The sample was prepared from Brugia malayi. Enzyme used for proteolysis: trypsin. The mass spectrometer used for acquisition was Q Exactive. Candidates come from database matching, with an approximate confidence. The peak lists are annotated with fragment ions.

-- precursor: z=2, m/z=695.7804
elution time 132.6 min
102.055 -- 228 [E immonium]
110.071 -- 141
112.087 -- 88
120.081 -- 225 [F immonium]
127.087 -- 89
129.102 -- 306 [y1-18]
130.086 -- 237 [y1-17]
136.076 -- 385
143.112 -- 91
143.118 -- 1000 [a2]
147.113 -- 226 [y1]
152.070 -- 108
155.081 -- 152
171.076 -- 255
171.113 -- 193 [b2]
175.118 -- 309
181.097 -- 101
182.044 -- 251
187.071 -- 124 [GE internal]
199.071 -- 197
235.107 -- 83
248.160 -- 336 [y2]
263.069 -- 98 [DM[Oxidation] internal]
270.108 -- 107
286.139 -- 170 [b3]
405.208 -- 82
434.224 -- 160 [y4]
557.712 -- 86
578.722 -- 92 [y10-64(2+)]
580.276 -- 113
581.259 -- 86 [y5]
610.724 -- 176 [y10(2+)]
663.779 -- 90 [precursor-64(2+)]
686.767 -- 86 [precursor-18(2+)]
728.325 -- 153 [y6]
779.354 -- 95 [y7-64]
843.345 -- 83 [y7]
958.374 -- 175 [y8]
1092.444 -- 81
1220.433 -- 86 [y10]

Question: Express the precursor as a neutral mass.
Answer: First m/z − 1.00728, then × 2: 1389.546 Da.

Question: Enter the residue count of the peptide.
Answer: It contains 12 residues.

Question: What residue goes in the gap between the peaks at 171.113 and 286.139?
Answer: Gap 115.026: aspartate (D), residue mass 115.027.

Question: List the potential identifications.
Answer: GIDM[Oxidation]DDFM[Oxidation]GETK
Chance of being right: 99%